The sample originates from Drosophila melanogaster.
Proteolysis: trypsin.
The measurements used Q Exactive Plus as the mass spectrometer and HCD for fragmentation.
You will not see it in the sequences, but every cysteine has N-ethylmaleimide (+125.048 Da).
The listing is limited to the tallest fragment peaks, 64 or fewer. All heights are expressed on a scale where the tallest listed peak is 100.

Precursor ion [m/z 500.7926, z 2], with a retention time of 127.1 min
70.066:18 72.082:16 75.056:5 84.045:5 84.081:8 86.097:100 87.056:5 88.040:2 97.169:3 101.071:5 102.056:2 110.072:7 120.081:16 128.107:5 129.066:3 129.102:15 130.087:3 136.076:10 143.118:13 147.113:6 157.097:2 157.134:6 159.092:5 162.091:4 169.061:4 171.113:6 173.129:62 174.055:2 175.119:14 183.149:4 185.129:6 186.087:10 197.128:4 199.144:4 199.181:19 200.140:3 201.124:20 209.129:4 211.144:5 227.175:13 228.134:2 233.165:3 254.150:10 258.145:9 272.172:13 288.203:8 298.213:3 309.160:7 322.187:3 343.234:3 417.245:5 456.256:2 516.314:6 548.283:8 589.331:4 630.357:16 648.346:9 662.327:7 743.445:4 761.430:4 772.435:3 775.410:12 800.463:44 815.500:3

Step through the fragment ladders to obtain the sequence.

The neutral mass calculated from the precursor m/z 500.7926 and charge 2+ is 999.571 Da.

In the y series, reading runs from the C-terminus and begins at water plus a proton (19.018):
y1 175.119: +156.101 = R
y2 288.203: +113.084 = L/I
y3 417.245: +129.042 = E
y4 516.314: +99.069 = V
y5 630.357: +114.043 = N
y6 743.445: +113.088 = L/I
y7 800.463: +57.018 = G
From the end of the y ladder to the whole peptide (MH+): 200.11 = possibly L/I + S, or T + V (order not shown)

b series, read from the N-terminus, starting from a proton (1.007):
b2 201.124: +200.117 = possibly L/I + S, or T + V (order not shown)
b3 258.145: +57.021 = G

Combined: (200.117 Da)GLNVELR. These steps give only the mass of each gap. L stands for leucine or isoleucine, which have the same mass.

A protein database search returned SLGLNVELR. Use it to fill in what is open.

200.117 Da is SL, whose residues add up to 200.116.
The peptide's calculated mass is 999.571 Da.

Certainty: 0.99
Fragment annotation: [(72.082, "immonium V"), (84.045, "immonium E-H2O"), (86.097, "immonium L/I"), (87.056, "immonium N"), (102.056, "immonium E"), (143.118, "internal LG-CO"), (171.113, "internal LG"), (173.129, "a2"), (175.119, "y1"), (200.140, "internal LN-CO"), (201.124, "b2"), (228.134, "internal LN"), (258.145, "b3"), (288.203, "y2"), (417.245, "y3"), (516.314, "y4"), (630.357, "y5"), (743.445, "y6"), (800.463, "y7")]